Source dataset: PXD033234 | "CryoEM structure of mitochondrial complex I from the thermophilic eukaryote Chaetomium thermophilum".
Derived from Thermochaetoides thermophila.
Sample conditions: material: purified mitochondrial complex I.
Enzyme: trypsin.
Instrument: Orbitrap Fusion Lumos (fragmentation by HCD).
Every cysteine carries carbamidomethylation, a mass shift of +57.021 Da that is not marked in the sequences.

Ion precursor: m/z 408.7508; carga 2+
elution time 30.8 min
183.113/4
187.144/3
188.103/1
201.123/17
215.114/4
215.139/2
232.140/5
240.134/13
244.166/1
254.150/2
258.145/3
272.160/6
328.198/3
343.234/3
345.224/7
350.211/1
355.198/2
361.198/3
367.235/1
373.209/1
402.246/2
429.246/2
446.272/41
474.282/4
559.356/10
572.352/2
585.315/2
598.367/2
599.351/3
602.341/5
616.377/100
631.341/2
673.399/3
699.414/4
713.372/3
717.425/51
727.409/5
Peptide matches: {"VTGITLGR": "firm, 99%"}
Monoisotopic mass: 815.4865 Da; Cleavages seen: 6 of 7; Protein: sphingolipid C(9)-methyltransferase (CTHT_0071450, G0SFN1); Observed mass: 815.487 Da; Order not fixed by the main ion series: G7-R8
Fragment ions:
183.113/4 b2-H2O
187.144/3 IT-CO internal
188.103/1 unassigned
201.123/17 b2
215.114/4 y2-NH3
215.139/2 IT internal
232.140/5 y2
240.134/13 b3-H2O
244.166/1 unassigned
254.150/2 TGI-H2O internal
258.145/3 b3
272.160/6 TGI internal
328.198/3 y3-NH3
343.234/3 unassigned
345.224/7 y3
350.211/1 y7-H2O^2
355.198/2 unassigned
361.198/3 unassigned
367.235/1 unassigned
373.209/1 TGIT internal
402.246/2 unassigned
429.246/2 y4-NH3
446.272/41 y4
474.282/4 unassigned
559.356/10 y5
572.352/2 unassigned
585.315/2 unassigned
598.367/2 y6-H2O
599.351/3 y6-NH3
602.341/5 unassigned
616.377/100 y6
631.341/2 unassigned
673.399/3 unassigned
699.414/4 y7-H2O
713.372/3 unassigned
717.425/51 y7
727.409/5 unassigned